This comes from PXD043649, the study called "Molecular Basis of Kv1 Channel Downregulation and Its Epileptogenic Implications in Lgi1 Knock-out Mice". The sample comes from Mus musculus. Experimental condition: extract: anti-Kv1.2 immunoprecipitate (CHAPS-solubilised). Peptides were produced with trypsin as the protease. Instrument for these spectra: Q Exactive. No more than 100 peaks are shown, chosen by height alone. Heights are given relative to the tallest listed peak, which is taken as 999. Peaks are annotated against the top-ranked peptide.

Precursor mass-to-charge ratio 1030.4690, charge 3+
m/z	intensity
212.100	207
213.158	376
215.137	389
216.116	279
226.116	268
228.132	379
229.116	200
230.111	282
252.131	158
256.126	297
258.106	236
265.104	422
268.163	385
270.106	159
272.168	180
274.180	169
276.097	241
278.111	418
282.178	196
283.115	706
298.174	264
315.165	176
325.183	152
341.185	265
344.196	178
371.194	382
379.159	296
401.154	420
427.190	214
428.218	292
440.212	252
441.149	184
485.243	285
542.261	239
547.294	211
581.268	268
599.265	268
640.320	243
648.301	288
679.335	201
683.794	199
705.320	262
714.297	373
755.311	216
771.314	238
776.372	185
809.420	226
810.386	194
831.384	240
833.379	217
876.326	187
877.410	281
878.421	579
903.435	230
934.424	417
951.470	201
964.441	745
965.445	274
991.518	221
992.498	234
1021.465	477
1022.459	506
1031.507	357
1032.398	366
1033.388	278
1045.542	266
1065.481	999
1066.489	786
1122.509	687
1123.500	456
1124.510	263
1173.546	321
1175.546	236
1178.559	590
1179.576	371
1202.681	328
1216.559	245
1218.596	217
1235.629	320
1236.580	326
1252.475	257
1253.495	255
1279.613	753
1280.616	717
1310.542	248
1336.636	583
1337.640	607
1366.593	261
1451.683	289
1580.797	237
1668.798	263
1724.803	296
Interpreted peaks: y3 = 371.194; y4 = 485.243; y5 = 648.301; y6 = 776.372; y7 = 877.410; y8 = 964.441; y9 = 1065.481; y10 = 1178.559; y11 = 1279.613; y11++ = 640.320; y14 = 1580.797; b2 = 256.126; b7 = 771.314; b9 = 1032.398; y10-NH3++ = 581.268; a2 = 228.132; NLS internal = 315.165; TYN internal = 379.159; PQNS internal = 427.190; y8 isotope = 965.445; y9 isotope = 1066.489; y11 isotope = 1280.616
Assignment: [Carbamidomethyl]-TPQNSADC[Carbamidomethyl]TYNLSSTLTLTSTQYNSHK
Confidence: outside chance, 25%
Next best: TPQNSAD[Carbamidomethyl]C[Carbamidomethyl]TYNLSSTLTLTSTQYNSHK, outside chance, 5%